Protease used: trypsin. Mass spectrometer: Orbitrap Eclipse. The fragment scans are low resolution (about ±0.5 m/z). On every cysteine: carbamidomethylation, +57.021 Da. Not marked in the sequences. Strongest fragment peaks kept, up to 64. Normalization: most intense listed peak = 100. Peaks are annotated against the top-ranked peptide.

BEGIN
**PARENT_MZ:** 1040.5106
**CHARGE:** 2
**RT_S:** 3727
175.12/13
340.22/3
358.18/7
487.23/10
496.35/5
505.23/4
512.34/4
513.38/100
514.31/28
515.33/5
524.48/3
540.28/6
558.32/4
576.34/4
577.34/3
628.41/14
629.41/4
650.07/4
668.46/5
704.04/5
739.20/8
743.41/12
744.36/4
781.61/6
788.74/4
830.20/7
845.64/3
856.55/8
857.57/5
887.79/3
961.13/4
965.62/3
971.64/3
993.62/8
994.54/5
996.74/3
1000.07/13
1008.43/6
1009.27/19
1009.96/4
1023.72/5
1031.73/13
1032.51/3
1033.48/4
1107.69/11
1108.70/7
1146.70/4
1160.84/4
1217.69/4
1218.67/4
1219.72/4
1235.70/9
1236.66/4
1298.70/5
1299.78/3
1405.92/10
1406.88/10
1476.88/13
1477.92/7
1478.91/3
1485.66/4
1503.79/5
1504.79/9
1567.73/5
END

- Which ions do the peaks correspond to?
  175.12: y1, 513.38: y4, 628.41: y5, 743.41: y6, 856.55: y7, 993.62: y8, 1107.69: y9, 1235.70: y10, 1405.92: y12, 1476.88: y13, 739.20: y13++, 788.74: y14++, 358.18: b3, 505.23: b4, 845.64: b8, 1567.73: b14, 496.35: y4-NH3, 1217.69: y10-H2O, 340.22: b3-H2O, 487.23: b4-H2O, 576.34: a5, 1031.73: precursor-H2O++, 514.31: y4 M+1, 629.41: y5 M+1, 744.36: y6 M+1, 857.57: y7 M+1, 994.54: y8 M+1, 1108.70: y9 M+1, 1236.66: y10 M+1, 1406.88: y12 M+1, 1477.92: y13 M+1

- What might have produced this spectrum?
  ELDM(ox)VAGLQNHIDDPQLR
Conf.: 99%

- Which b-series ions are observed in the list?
  b3, b4, b8 and b14.

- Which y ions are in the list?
  y1, y4, y5, y6, y7, y8, y9, y10, y12, y13 and y14.

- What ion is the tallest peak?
  That peak, m/z 513.38, is y4: the last 4 residues (PQLR), charge 1+.